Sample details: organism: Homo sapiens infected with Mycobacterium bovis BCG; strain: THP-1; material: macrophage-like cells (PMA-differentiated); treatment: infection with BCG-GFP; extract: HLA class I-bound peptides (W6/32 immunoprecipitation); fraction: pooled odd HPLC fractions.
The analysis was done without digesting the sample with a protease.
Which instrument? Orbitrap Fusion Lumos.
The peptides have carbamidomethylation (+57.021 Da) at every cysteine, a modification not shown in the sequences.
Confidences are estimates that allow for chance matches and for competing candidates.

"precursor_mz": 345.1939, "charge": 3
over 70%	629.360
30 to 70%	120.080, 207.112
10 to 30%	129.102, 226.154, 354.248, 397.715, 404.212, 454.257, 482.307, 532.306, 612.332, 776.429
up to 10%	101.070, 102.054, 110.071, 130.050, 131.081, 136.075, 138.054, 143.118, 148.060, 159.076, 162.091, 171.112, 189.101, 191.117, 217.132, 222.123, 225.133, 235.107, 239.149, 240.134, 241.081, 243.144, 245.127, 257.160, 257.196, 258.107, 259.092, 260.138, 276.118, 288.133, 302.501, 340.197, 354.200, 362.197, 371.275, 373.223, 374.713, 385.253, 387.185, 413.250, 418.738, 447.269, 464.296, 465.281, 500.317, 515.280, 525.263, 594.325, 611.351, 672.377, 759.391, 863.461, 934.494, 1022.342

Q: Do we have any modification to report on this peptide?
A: No, nothing to report.

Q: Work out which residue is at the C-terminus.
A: Glutamate (E).

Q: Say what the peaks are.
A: 101.070 Q immonium; 102.054 E immonium; 120.080 F immonium; 130.050 y1-H2O; 131.081 internal-AS-CO; 143.118 a2; 148.060 y1; 159.076 internal-AS; 171.112 b2; 207.112 internal-SF-CO; 217.132 internal-FP-CO; 226.154 internal-PK; 235.107 internal-SF; 240.134 b3-H2O; 245.127 internal-FP; 257.160 internal-KQ; 257.196 internal-KK; 258.107 y2-H2O; 259.092 y2-NH3; 276.118 y2; 354.248 internal-PKK; 373.223 internal-FPK; 385.253 internal-KKQ; 387.185 y3-NH3; 404.212 y3; 482.307 internal-PKKQ; 515.280 y4-NH3; 532.306 y4; 611.351 y5-H2O; 612.332 y5-NH3; 629.360 y5; 776.429 y6; 863.461 y7; 934.494 y8

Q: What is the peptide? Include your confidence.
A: VASFPKKQE
Estimated probability: 0.99

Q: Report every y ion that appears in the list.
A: y1, y2, y3, y4, y5, y6, y7 and y8.

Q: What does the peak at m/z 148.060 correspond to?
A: At m/z 148.060 the ion is y1, which denotes the last residue (E), charge 1+.

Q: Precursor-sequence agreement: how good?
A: The m/z calculates to 345.1941, so the error is -0.5 ppm.

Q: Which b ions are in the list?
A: b2.